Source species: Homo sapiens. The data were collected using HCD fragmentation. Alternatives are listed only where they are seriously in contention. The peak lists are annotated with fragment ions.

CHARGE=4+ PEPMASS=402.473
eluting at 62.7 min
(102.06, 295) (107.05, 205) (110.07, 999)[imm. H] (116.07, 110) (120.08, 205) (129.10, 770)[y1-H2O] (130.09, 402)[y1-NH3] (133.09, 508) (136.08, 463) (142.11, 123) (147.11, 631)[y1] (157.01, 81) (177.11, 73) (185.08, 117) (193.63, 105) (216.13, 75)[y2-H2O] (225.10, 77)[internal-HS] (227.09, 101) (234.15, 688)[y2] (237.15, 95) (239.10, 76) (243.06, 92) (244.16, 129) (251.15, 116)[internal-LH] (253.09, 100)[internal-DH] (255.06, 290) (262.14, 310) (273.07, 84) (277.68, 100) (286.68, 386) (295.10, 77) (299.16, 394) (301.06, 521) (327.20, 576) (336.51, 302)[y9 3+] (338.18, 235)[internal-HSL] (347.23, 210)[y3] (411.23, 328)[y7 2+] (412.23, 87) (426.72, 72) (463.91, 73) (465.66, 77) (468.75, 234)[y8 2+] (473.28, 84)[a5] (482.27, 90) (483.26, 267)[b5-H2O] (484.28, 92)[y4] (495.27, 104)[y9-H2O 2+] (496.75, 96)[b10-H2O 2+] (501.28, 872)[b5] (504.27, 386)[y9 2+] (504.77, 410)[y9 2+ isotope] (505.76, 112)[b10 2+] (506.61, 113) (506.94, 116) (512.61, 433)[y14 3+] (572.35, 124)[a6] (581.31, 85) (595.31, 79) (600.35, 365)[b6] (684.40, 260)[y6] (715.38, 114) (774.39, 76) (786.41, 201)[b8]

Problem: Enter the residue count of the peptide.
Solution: 15 amino acid residues.

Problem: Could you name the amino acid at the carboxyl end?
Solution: That is lysine (K).

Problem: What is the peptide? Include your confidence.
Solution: ASRVSVADHSLHLSK (near certain)